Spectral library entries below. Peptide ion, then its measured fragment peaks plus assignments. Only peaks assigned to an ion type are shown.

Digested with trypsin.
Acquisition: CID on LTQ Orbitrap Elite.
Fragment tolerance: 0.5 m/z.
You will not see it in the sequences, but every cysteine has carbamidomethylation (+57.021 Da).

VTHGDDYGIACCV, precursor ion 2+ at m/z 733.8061
mz: 278.09 | i: 0.19 | ion: y2+; mz: 420.06 | i: 0.07 | ion: y3-H2O+
mz: 438.14 | i: 0.30 | ion: y3+; mz: 491.22 | i: 0.07 | ion: y4-H2O+
mz: 509.15 | i: 0.26 | ion: y4+; mz: 515.26 | i: 0.06 | ion: b10++
mz: 661.27 | i: 0.16 | ion: y6-H2O+; mz: 675.43 | i: 0.22 | ion: b12++ or y12-H2O++
mz: 679.35 | i: 0.27 | ion: y6+; mz: 684.51 | i: 0.08 | ion: y12++
mz: 788.30 | i: 0.17 | ion: b7+; mz: 789.39 | i: 0.09 | ion: b7+ iso1
mz: 842.40 | i: 0.13 | ion: y7+; mz: 845.42 | i: 0.12 | ion: b8+
mz: 930.44 | i: 0.08 | ion: a9+; mz: 940.38 | i: 0.09 | ion: b9-H2O+
mz: 958.42 | i: 1.00 | ion: b9+; mz: 959.42 | i: 0.41 | ion: b9+ iso1
mz: 1029.44 | i: 0.57 | ion: b10+; mz: 1030.45 | i: 0.22 | ion: b10+ iso1
mz: 1189.58 | i: 0.31 | ion: b11+; mz: 1190.44 | i: 0.19 | ion: b11+ iso1
Confidence in the match: 99%

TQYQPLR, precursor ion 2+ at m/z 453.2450
mz: 175.07 | i: 0.03 | ion: y1+; mz: 202.10 | i: 0.02 | ion: a2+
mz: 212.10 | i: 0.03 | ion: b2-H2O+; mz: 230.10 | i: 0.36 | ion: b2+
mz: 288.18 | i: 0.04 | ion: y2+; mz: 385.28 | i: 0.36 | ion: y3+
mz: 386.28 | i: 0.08 | ion: y3+ iso1; mz: 393.36 | i: 0.14 | ion: b3+
mz: 394.27 | i: 0.04 | ion: b3+ iso1; mz: 496.33 | i: 0.03 | ion: y4-NH3+
mz: 513.34 | i: 0.25 | ion: y4+; mz: 514.33 | i: 0.06 | ion: y4+ iso1
mz: 521.26 | i: 0.10 | ion: b4+; mz: 522.26 | i: 0.03 | ion: b4+ iso1
mz: 600.27 | i: 0.02 | ion: b5-H2O+; mz: 618.33 | i: 0.06 | ion: b5+
mz: 676.42 | i: 1.00 | ion: y5+; mz: 677.41 | i: 0.35 | ion: y5+ iso1
mz: 731.51 | i: 0.02 | ion: b6+
Confidence in the match: 99%

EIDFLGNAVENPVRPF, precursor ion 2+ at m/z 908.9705
mz: 419.30 | i: 0.15 | ion: y3+; mz: 615.45 | i: 0.58 | ion: y5+
mz: 729.55 | i: 0.44 | ion: y6+; mz: 777.89 | i: 0.77 | ion: b14++
mz: 842.49 | i: 0.19 | ion: b8-H2O+; mz: 843.51 | i: 0.20 | ion: b8-NH3+
mz: 858.52 | i: 0.38 | ion: y7+; mz: 859.38 | i: 0.14 | ion: y7+ iso1
mz: 957.63 | i: 0.29 | ion: y8+; mz: 959.63 | i: 0.15 | ion: b9+
mz: 1028.63 | i: 0.17 | ion: y9+; mz: 1088.67 | i: 0.20 | ion: b10+
mz: 1199.68 | i: 0.26 | ion: y11+; mz: 1202.66 | i: 0.24 | ion: b11+
mz: 1398.79 | i: 0.21 | ion: b13+; mz: 1554.89 | i: 1.00 | ion: b14+
Confidence in the match: 90%